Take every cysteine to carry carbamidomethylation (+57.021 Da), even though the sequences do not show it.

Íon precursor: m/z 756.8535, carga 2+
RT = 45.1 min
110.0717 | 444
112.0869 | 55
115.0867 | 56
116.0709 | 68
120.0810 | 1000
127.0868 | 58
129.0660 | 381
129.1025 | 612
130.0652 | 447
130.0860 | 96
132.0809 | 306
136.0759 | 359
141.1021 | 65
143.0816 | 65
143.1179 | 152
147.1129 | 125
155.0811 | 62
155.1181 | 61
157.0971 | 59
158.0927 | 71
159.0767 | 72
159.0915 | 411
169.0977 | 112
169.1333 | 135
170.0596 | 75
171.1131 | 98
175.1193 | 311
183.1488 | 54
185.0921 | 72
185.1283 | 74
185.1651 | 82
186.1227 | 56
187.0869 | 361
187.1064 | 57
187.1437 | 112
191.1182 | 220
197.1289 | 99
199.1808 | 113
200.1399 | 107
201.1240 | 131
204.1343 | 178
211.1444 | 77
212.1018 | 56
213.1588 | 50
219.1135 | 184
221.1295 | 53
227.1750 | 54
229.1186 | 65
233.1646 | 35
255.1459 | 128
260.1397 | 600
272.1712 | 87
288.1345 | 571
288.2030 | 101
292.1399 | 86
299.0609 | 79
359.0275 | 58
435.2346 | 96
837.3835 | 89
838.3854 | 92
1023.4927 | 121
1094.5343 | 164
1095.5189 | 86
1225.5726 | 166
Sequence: TWMASVSWEYPR
P(correct): 0.99
Elemental formula: C70H97N17O19S
Mass error: +3.8 ppm
Backbone bonds with an ion: 7 of 11
Observed mass: 1511.692 Da
Fragment annotation:
110.0717 | 444 [?]
112.0869 | 55 [imm. R-NH3]
115.0867 | 56 [?]
116.0709 | 68 [?]
120.0810 | 1000 [?]
127.0868 | 58 [?]
129.0660 | 381 [?]
129.1025 | 612 [?]
130.0652 | 447 [?]
130.0860 | 96 [?]
132.0809 | 306 [?]
136.0759 | 359 [imm. Y]
141.1021 | 65 [?]
143.0816 | 65 [?]
143.1179 | 152 [?]
147.1129 | 125 [?]
155.0811 | 62 [?]
155.1181 | 61 [?]
157.0971 | 59 [?]
158.0927 | 71 [y1-NH3]
159.0767 | 72 [?]
159.0915 | 411 [imm. W]
169.0977 | 112 [?]
169.1333 | 135 [?]
170.0596 | 75 [?]
171.1131 | 98 [?]
175.1193 | 311 [y1]
183.1488 | 54 [?]
185.0921 | 72 [?]
185.1283 | 74 [?]
185.1651 | 82 [?]
186.1227 | 56 [?]
187.0869 | 361 [?]
187.1064 | 57 [?]
187.1437 | 112 [?]
191.1182 | 220 [?]
197.1289 | 99 [?]
199.1808 | 113 [?]
200.1399 | 107 [?]
201.1240 | 131 [?]
204.1343 | 178 [?]
211.1444 | 77 [?]
212.1018 | 56 [?]
213.1588 | 50 [?]
219.1135 | 184 [?]
221.1295 | 53 [?]
227.1750 | 54 [?]
229.1186 | 65 [?]
233.1646 | 35 [?]
255.1459 | 128 [y2-NH3]
260.1397 | 600 [a2]
272.1712 | 87 [y2]
288.1345 | 571 [b2]
288.2030 | 101 [?]
292.1399 | 86 [?]
299.0609 | 79 [?]
359.0275 | 58 [?]
435.2346 | 96 [y3]
837.3835 | 89 [y6]
838.3854 | 92 [y6 isotope]
1023.4927 | 121 [y8]
1094.5343 | 164 [y9]
1095.5189 | 86 [?]
1225.5726 | 166 [y10]

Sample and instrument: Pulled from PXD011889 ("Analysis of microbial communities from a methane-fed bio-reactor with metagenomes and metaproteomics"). Sample conditions: organism: bioreactor microbial community (Methylocystis, Pseudoxanthomonas, Meiothermus); treatment: methane with selenate as electron acceptor. Enzyme used for proteolysis: trypsin. For these measurements the instrument was Q Exactive Plus and fragmentation was done by HCD.